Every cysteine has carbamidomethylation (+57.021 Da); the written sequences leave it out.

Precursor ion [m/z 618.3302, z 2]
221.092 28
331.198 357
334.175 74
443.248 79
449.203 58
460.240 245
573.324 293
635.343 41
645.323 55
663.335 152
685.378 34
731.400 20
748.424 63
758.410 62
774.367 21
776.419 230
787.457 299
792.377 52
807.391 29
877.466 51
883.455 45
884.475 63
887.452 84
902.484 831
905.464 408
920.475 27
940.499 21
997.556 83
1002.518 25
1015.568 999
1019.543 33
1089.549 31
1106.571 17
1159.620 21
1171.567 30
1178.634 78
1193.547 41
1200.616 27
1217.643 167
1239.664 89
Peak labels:
  221.092 b_2
  331.198 y_3
  334.175 b_3
  443.248 LDK[hydroxyisobutyryl] internal
  449.203 b_4
  460.240 y_4
  573.324 y_5
  635.343 a_5
  645.323 b_5-H2O
  663.335 b_5
  748.424 a_6
  758.410 b_6-H2O
  776.419 b_6
  787.457 y_6
  877.466 a_7
  884.475 y_7-H2O
  887.452 b_7-H2O
  902.484 y_7
  905.464 b_7
  997.556 y_8-H2O
  1002.518 b_8
  1015.568 y_8
  1089.549 b_9
  1178.634 y_9
Call: GYLDK[hydroxyisobutyryl]LEPSK - high
Molecular formula: C56H90N12O19
Monoisotopic mass: 1234.6445 Da
Mass error: +1.1 ppm
Explained intensity: 87%
Bonds covered: 9 of 9
Protein: ATP synthase F(1) complex subunit alpha, mitochondrial (Atp5f1a, Q03265)
Taxon: Mus musculus
Neutral mass: 1234.646 Da
Stretches of unproven order: none

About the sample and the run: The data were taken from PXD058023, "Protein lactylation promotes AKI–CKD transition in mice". Organism(s): Mus musculus. Sample details: material: kidney. The digesting enzyme was trypsin. Mass spectrometer used: timsTOF Pro. Charge deconvolution was applied to those fragments whose charge was readable.